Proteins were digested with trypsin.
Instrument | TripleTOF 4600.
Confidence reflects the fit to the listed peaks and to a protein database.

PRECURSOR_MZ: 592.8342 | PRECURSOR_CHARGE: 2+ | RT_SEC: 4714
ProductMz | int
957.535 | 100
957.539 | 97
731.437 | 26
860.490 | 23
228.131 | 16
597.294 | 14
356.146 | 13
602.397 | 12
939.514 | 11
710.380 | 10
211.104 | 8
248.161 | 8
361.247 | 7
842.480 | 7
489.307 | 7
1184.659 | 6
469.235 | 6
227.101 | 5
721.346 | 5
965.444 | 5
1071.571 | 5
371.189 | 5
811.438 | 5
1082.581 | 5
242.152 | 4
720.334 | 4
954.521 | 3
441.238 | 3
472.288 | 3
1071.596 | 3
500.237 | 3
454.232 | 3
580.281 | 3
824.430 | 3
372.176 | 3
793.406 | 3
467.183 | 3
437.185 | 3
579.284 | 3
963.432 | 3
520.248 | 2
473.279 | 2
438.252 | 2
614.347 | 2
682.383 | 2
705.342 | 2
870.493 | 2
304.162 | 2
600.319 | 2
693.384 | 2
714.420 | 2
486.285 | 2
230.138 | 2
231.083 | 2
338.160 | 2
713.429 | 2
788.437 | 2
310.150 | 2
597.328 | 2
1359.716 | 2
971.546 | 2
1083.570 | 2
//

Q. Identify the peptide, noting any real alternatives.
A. LNPEELQITK
Confidence in the match: almost certain, 99%

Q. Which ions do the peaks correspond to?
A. 957.535 -> y8, 731.437 -> y6, 860.490 -> y7, 228.131 -> b2, 597.294 -> int(PEELQ), 356.146 -> int(PEE), 602.397 -> y5, 939.514 -> y8-18, 710.380 -> int(PEELQI), 211.104 -> b2-17, 248.161 -> y2, 361.247 -> y3, 842.480 -> y7-18, 489.307 -> y4, 1184.659 -> p, 469.235 -> int(PEEL), 1071.571 -> y9, 242.152 -> int(LQ), 472.288 -> y4-17, 500.237 -> int(EELQ), 454.232 -> b4, 824.430 -> b7, 714.420 -> y6-17, 713.429 -> y6-18

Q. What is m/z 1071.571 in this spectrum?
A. mz=1071.571; ion=y9; description=the last 9 residues (NPEELQITK), charge 1+

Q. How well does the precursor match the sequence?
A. The mass error is +7.6 ppm, as the calculated m/z is 592.8297.